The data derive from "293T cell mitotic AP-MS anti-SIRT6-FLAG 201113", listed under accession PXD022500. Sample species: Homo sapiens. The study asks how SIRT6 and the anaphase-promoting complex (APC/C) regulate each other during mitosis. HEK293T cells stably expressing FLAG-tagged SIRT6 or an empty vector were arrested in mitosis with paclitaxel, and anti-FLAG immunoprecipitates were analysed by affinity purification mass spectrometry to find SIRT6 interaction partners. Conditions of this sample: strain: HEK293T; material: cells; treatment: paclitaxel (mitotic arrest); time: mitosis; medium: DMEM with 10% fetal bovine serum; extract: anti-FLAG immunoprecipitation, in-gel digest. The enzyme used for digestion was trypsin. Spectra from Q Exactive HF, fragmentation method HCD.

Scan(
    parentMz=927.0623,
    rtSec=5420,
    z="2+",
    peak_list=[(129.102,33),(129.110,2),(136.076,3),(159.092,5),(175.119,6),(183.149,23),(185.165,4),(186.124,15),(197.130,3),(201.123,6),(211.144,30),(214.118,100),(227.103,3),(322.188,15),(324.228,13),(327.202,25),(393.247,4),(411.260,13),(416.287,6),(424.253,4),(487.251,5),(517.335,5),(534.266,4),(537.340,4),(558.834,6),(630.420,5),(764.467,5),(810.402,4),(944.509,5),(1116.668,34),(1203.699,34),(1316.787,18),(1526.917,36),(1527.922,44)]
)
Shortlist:
  [+57.0215]-VGLPLLSPEFLLTGVLK [more likely than not]
Fragment annotation: a1 129.102, internal LP-CO 183.149, a2 186.124, internal LS 201.123, internal LP 211.144, b2 214.118, internal PE 227.103, internal LPL 324.228, b3 327.202, internal PLLS 411.260, y4 416.287, b4 424.253, y5 517.335, b5 537.340, y10²⁺ 558.834, y6 630.420, y10 1116.668, y11 1203.699, y12 1316.787, y14 1526.917, y14 isotope 1527.922